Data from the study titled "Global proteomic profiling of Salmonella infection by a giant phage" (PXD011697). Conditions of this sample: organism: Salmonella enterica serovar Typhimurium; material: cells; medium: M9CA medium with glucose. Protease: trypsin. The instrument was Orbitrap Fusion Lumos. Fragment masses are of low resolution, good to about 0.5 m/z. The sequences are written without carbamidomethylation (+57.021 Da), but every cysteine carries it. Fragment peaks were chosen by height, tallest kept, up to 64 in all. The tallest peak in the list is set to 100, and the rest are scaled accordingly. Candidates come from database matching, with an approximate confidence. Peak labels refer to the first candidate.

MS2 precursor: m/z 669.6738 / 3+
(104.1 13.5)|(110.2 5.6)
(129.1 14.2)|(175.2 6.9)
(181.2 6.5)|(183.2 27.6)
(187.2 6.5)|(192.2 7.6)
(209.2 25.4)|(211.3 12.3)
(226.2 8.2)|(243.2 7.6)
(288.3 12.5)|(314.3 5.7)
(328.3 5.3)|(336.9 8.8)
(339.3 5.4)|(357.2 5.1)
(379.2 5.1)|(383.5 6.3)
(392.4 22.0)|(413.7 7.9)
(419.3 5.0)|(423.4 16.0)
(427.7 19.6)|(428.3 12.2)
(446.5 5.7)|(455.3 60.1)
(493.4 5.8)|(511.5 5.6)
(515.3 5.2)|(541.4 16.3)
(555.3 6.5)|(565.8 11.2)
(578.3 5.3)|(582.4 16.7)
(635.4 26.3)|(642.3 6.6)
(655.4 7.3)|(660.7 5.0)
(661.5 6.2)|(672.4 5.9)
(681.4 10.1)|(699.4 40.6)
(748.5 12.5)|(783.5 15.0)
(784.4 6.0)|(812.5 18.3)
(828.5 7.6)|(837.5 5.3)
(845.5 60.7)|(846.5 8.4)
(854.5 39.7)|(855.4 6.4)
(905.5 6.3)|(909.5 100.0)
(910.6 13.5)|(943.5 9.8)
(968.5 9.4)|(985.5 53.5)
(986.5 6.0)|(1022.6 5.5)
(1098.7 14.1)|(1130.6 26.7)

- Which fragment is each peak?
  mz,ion
555.3,y4
642.3,y5 +S
699.4,y6 +G
812.5,y7 +L
909.5,y8 +P
455.3,y8++
1022.6,y9 +I
357.2,b3 +KDL
428.3,b4 +A
541.4,b5 +L
655.4,b6 +N
328.3,b6++
783.5,b7 +Q
392.4,b7++
854.5,b8 +A
985.5,b9 +M
493.4,b9++
1098.7,b10 +I
129.1,y1-H2O
226.2,b2-H2O
339.3,b3-H2O
837.5,b8-NH3
968.5,b9-NH3
104.1,imm(M)
784.4,b7 13C
855.4,b8 13C
910.6,y8 13C
986.5,b9 13C

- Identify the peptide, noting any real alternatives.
  KDLALNQAMIPLGSCTM[Oxidation]K
ID confidence: secure
Alternatives: nothing close